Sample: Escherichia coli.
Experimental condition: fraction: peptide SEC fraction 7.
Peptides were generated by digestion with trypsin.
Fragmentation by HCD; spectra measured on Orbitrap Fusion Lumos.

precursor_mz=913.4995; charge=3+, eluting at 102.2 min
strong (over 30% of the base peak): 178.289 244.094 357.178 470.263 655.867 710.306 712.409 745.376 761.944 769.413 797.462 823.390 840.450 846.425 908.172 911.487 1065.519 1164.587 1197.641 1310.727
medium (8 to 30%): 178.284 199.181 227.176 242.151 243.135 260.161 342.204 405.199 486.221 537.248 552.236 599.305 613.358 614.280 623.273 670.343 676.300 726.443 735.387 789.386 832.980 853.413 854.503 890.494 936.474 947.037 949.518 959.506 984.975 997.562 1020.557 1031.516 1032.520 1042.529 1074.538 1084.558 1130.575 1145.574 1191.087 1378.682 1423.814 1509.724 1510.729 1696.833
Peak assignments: 199.181 a2, 227.176 b2, 242.151 y2-H2O, 243.135 y2-NH3, 260.161 y2, 342.204 b3, 357.178 int IQD, 486.221 int IQDE, 613.358 b6, 614.280 int PSETAQ, 726.443 b7, 745.376 y7, 846.425 y8, 854.503 b8, 959.506 y9, 1074.538 y10, 1145.574 y11, 1197.641 b11, 1310.727 b12, 1423.814 b13
Best match: IIDLSAIQDEVILVAADLTPSETAQL - confident, 99%
Modifications: none
Molecular formula: C121H204N28O43
Calculated mass: 2737.4637 Da
Precursor error: +4.7 ppm
Matched intensity: 29%
Bonds covered: 14 of 25
From protein: Phosphoenolpyruvate-protein phosphotransferase (ptsI, P08839)
Protein positions: 146-171
Protein's organism: Escherichia coli